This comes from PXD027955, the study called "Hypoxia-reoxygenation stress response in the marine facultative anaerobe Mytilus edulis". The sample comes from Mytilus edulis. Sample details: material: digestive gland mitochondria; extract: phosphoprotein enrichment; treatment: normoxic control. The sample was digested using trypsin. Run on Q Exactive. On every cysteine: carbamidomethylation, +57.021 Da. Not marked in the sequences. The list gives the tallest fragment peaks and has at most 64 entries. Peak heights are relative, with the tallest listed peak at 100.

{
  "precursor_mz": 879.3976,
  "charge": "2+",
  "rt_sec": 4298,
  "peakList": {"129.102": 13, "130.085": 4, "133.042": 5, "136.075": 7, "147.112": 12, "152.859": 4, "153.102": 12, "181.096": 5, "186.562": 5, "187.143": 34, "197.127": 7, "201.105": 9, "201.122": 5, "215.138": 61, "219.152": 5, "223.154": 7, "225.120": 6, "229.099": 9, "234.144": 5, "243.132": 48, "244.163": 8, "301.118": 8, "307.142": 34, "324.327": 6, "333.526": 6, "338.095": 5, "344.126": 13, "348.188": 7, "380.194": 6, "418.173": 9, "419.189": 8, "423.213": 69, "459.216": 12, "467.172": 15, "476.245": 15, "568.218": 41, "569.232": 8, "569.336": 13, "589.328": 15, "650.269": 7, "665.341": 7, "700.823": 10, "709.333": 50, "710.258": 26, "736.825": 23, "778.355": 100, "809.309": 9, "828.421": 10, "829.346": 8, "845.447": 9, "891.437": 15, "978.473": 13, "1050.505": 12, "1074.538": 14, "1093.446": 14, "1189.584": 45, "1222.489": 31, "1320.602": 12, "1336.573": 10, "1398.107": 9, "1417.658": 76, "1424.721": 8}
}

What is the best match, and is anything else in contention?
1) VWHIEHFVCDQCK (firm, 99%)

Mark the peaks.
ion	m/z
y1-H2O	129.102
y1-NH3	130.085
imm(C(cam))	133.042
y1	147.112
y2	307.142
int(HIE)	380.194
y3-NH3	418.173
b3	423.213
b5	665.341
y5	710.258
y11++	736.825
y8	1093.446
y9	1222.489

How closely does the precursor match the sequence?
The theoretical m/z is 879.3980, which gives an error of -0.4 ppm.

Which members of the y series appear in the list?
y1, y2, y5, y8, y9 and y11.

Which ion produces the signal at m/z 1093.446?
m/z 1093.446 is identified as y8, representing the last 8 residues (HFVCDQCK), charge 1+.

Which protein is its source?
PXN (MEDL_15330, A0A8S3R120), residues 207 to 219.